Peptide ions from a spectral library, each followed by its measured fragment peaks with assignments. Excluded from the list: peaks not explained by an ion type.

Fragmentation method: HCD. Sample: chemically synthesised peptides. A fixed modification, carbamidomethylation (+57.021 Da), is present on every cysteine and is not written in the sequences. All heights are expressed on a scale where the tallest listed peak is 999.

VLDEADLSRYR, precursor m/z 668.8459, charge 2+
mass_to_charge = 175.119, intensity = 304, annotation = y1
mass_to_charge = 185.165, intensity = 147, annotation = a2
mass_to_charge = 213.159, intensity = 81, annotation = b2
mass_to_charge = 328.186, intensity = 69, annotation = b3
mass_to_charge = 338.182, intensity = 55, annotation = y2
mass_to_charge = 347.703, intensity = 373, annotation = y5^2
mass_to_charge = 405.216, intensity = 40, annotation = y6^2
mass_to_charge = 431.142, intensity = 45, annotation = DEAD internal
mass_to_charge = 440.735, intensity = 177, annotation = y7^2
mass_to_charge = 457.229, intensity = 44, annotation = b4
mass_to_charge = 505.256, intensity = 999, annotation = y8^2
mass_to_charge = 562.771, intensity = 164, annotation = y9^2
mass_to_charge = 564.286, intensity = 85, annotation = y4-NH3
mass_to_charge = 643.294, intensity = 251, annotation = b6
mass_to_charge = 659.846, intensity = 486, annotation = precursor-H2O^2
mass_to_charge = 660.344, intensity = 489, annotation = precursor-H2O^2 iso1
mass_to_charge = 694.399, intensity = 408, annotation = y5
mass_to_charge = 792.399, intensity = 76, annotation = y6-NH3
mass_to_charge = 809.427, intensity = 45, annotation = y6
mass_to_charge = 1107.504, intensity = 171, annotation = y9-NH3
mass_to_charge = 1124.531, intensity = 44, annotation = y9
mass_to_charge = 1162.582, intensity = 163, annotation = b10
Confidence in the match: 99%

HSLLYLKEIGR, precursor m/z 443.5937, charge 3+
mass_to_charge = 110.071, intensity = 131, annotation = H immonium
mass_to_charge = 136.076, intensity = 91, annotation = Y immonium
mass_to_charge = 175.118, intensity = 21, annotation = y1
mass_to_charge = 201.123, intensity = 24, annotation = SL internal
mass_to_charge = 225.099, intensity = 55, annotation = b2
mass_to_charge = 232.141, intensity = 45, annotation = y2
mass_to_charge = 242.186, intensity = 20, annotation = LK internal
mass_to_charge = 293.171, intensity = 21, annotation = y5-NH3^2
mass_to_charge = 301.685, intensity = 131, annotation = y5^2
mass_to_charge = 338.184, intensity = 22, annotation = b3
mass_to_charge = 345.225, intensity = 106, annotation = y3
mass_to_charge = 358.229, intensity = 54, annotation = y6^2
mass_to_charge = 437.591, intensity = 999, annotation = precursor-H2O^3
mass_to_charge = 439.763, intensity = 24, annotation = y7^2
mass_to_charge = 451.266, intensity = 102, annotation = b4
mass_to_charge = 474.267, intensity = 330, annotation = y4
mass_to_charge = 483.773, intensity = 32, annotation = b8-H2O^2
mass_to_charge = 492.781, intensity = 64, annotation = b8^2
mass_to_charge = 496.302, intensity = 29, annotation = y8^2
mass_to_charge = 552.844, intensity = 105, annotation = y9^2
mass_to_charge = 586.335, intensity = 30, annotation = a5
mass_to_charge = 596.359, intensity = 333, annotation = y10^2
mass_to_charge = 602.362, intensity = 202, annotation = y5
mass_to_charge = 614.329, intensity = 221, annotation = b5
mass_to_charge = 699.422, intensity = 22, annotation = a6
mass_to_charge = 709.404, intensity = 42, annotation = b6-H2O
mass_to_charge = 715.447, intensity = 35, annotation = y6
mass_to_charge = 727.414, intensity = 155, annotation = b6
Confidence in the match: 99%